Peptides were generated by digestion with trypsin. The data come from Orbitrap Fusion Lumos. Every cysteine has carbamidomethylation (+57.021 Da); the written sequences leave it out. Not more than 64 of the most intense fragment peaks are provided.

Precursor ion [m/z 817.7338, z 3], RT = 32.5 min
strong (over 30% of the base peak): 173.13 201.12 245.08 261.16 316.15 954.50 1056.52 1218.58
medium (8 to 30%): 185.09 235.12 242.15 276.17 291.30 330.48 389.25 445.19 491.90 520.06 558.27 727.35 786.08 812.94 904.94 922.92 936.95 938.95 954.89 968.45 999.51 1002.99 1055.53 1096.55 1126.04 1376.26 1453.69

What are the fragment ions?
mz,ion
261.16,y2
389.25,y3
1055.53,y9
1218.58,y10
1126.04,y19++
201.12,b2
316.15,b3
445.19,b4
558.27,b5
999.51,b9
1096.55,b10
1453.69,b13
727.35,b13++
922.92,b16++
938.95,y16-NH3++
173.13,a2
235.12,internal-PH
242.15,internal-LQ
245.08,internal-DE
276.17,internal-FK

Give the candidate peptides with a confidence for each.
{"SLDELQKANPHYGEFDAFKNK": "99%"}

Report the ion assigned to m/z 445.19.
The m/z 445.19 peak is b4, meaning the first 4 residues (SLDE), charge 1+.